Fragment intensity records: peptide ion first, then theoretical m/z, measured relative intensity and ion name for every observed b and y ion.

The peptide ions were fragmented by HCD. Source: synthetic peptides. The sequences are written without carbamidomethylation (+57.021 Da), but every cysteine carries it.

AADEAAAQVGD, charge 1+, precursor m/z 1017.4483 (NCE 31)
143.081|8 = b2
191.066|10 = y2
258.108|16 = b3
290.135|14 = y3
387.151|37 = b4
418.193|14 = y4
458.188|79 = b5
529.225|100 = b6
600.262|55 = b7
728.321|36 = b8
827.389|12 = b9

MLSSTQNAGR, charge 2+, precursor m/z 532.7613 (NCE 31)
175.119|2 = y1
232.140|3 = y2
245.132|23 = b2
303.178|3 = y3
323.667|1 = y6++
332.164|9 = b3
367.183|1 = y7++
410.699|1 = y8++
417.220|7 = y4
467.241|7 = y9++
545.279|10 = y5
646.327|23 = y6
733.359|26 = y7
820.391|100 = y8
933.475|12 = y9

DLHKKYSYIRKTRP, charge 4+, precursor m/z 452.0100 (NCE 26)
311.687|11 = b5++
366.177|5 = b3
393.219|11 = b6++
437.923|5 = y10+++
467.285|11 = y7++
480.621|16 = y11+++
510.801|32 = y8++
526.307|100 = y12+++
592.333|32 = y9++
656.380|11 = y10++

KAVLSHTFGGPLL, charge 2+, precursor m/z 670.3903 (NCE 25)
132.102|2 = y1
200.139|4 = b2
245.186|1 = y2
299.208|7 = b3
342.239|16 = y3
399.260|6 = y4
412.292|11 = b4
456.282|5 = y5
499.324|5 = b5
499.775|14 = b10++
548.301|39 = b11++
603.350|6 = y6
604.843|100 = b12++
636.383|6 = b6
704.398|4 = y7
737.430|5 = b7
841.457|4 = y8
884.499|7 = b8
928.489|8 = y9
941.520|5 = b9
998.542|15 = b10
1041.573|6 = y10
1140.641|5 = y11
1208.679|1 = b12
1211.678|5 = y12

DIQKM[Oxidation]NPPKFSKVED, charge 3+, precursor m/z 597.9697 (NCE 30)
134.045|38 = y1
229.118|88 = b2
263.087|38 = y2
357.177|38 = b3
523.779|100 = y9++
654.319|38 = y11++
715.877|63 = b12++
718.366|100 = y12++
724.351|38 = y6
746.350|63 = b6
765.411|63 = b13++
782.395|63 = y13++
852.446|25 = y7
1046.552|25 = y9

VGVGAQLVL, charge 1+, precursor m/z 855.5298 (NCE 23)
313.187|2 = b4
384.224|4 = b5
472.313|9 = y4
512.283|22 = b6
543.350|1 = y5
600.372|2 = y6
625.367|79 = b7
699.440|4 = y7
724.435|100 = b8
756.461|2 = y8

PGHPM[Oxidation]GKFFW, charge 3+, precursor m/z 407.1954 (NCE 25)
146.574|2 = b3++
155.081|2 = b2
205.097|51 = y1
268.618|4 = b5++
292.140|60 = b3
352.166|10 = y2
361.176|6 = b7++
389.193|2 = b4
434.710|16 = b8++
464.723|100 = y7++
508.245|19 = b9++
536.229|1 = b5
561.763|21 = y9++
593.250|1 = b6
684.350|13 = y5
721.345|6 = b7
831.386|7 = y6
868.413|4 = b8
928.439|9 = y7

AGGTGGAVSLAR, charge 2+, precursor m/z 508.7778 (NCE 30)
129.066|13 = b2
175.119|6 = y1
186.087|13 = b3
246.156|7 = y2
287.135|16 = b4
344.156|5 = b5
359.240|7 = y3
365.714|1 = y8++
401.178|3 = b6
416.238|9 = y9++
444.749|2 = y10++
446.272|50 = y4
472.215|3 = b7
545.341|44 = y5
571.283|1 = b8
616.378|22 = y6
673.399|50 = y7
730.421|100 = y8
831.468|10 = y9
888.490|8 = y10
945.511|5 = y11

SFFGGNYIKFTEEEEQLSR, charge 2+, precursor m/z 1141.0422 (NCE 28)
175.119|10 = y1
235.108|4 = b2
262.151|5 = y2
375.235|10 = y3
503.294|18 = y4
610.262|10 = b6
632.336|16 = y5
698.341|3 = y11++
761.379|12 = y6
773.325|39 = b7
886.409|20 = b8
890.421|20 = y7
893.436|10 = y14++
921.947|21 = y15++
950.458|41 = y16++
1014.504|10 = b9
1019.464|22 = y8
1023.992|78 = y17++
1097.526|12 = y18++
1120.512|59 = y9
1161.573|26 = b10
1262.620|4 = b11
1267.580|100 = y10
1391.663|5 = b12
1395.675|76 = y11
1508.759|21 = y12
1671.822|4 = y13